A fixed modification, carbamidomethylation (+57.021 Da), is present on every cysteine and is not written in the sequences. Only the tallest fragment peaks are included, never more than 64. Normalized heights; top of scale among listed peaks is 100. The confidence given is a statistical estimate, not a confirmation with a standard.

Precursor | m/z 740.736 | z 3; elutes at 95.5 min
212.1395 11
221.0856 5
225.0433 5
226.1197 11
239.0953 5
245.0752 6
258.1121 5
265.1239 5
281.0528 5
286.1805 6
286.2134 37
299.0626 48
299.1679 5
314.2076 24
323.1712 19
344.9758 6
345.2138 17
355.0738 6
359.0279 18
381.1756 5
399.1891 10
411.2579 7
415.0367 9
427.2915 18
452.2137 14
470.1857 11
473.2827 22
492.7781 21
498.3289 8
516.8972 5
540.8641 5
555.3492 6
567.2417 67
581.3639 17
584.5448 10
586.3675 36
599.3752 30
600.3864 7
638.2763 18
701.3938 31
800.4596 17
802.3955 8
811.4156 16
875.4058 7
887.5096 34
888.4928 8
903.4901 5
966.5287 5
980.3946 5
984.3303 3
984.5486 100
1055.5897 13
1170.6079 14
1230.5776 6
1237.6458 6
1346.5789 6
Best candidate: K[+72.0211]ILATPPQEDAPSVDIANIR
Certainty: moderate
Precursor neutral mass: 2219.186 Da
Identified fragments: 984.5486 [y9], 567.2417 [int. PPQED], 286.2134 [a2], 586.3675 [y5], 701.3938 [y6], 599.3752 [b5], 314.2076 [b2], 473.2827 [y4], 492.7781 [y9++], 323.1712 [int. PPQ], 427.2915 [b3], 638.2763 [int. PPQEDA], 581.3639 [b5-H2O], 800.4596 [y7], 811.4156 [y15++], 452.2137 [int. PPQE], 1170.6079 [y11], 1055.5897 [y10], 470.1857 [int. PQED], 226.1197 [int. PQ], 399.1891 [int. PSVD], 498.3289 [b4], 245.0752 [int. ED], 966.5287 [y9-H2O]

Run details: The sample originates from Homo sapiens. Digestion protease: trypsin. Measured on Q Exactive HF (HCD).